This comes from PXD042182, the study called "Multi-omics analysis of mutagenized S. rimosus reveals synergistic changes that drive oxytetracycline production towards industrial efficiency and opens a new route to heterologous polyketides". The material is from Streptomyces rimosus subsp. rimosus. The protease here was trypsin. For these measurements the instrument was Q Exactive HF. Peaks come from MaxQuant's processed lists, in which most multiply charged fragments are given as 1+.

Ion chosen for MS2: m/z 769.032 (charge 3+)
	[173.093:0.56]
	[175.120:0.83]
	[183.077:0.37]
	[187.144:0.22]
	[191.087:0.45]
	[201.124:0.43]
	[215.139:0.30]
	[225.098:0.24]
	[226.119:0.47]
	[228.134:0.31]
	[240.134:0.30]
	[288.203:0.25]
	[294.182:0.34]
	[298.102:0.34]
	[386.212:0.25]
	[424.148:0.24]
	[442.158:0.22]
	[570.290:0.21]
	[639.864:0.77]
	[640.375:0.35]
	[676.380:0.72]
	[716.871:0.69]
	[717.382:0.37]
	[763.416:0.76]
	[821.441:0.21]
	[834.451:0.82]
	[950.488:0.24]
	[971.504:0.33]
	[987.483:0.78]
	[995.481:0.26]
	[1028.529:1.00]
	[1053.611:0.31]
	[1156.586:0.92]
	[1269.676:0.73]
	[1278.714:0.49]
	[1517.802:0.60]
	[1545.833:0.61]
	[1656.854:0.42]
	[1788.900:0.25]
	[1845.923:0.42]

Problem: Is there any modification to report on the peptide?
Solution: No modifications to list.

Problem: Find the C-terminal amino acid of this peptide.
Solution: Arginine, written R.

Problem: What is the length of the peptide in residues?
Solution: The peptide is 22 residues long.

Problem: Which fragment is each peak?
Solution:
m/z 173.093: a2
m/z 175.120: y1
m/z 183.077: b2-H2O
m/z 298.102: b3-H2O
m/z 442.158: b5-H2O
m/z 570.290: y11-NH3++
m/z 676.380: y6
m/z 716.871: y13++
m/z 763.416: y7
m/z 834.451: y8
m/z 971.504: y9
m/z 995.481: y19++
m/z 1028.529: y10
m/z 1156.586: y11
m/z 1269.676: y12
m/z 1545.833: y14
m/z 1656.854: y15-NH3
m/z 1788.900: y16
m/z 1845.923: y17

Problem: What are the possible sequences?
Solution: EADGSGDQLYIQGHASPGIYAR
Confidence: very strong
Other candidates: nothing close

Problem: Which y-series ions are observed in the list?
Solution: y1, y6, y7, y8, y9, y10, y11, y12, y13, y14, y16, y17 and y19.

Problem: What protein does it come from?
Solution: Pyruvate dehydrogenase E1 component (aceE2, A0ABY3Z9D1), residues 133 to 154.

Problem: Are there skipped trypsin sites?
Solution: Missed cleavages: none.

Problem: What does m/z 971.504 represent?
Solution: The identity of the m/z 971.504 peak is y9: the last 9 residues (HASPGIYAR), charge 1+.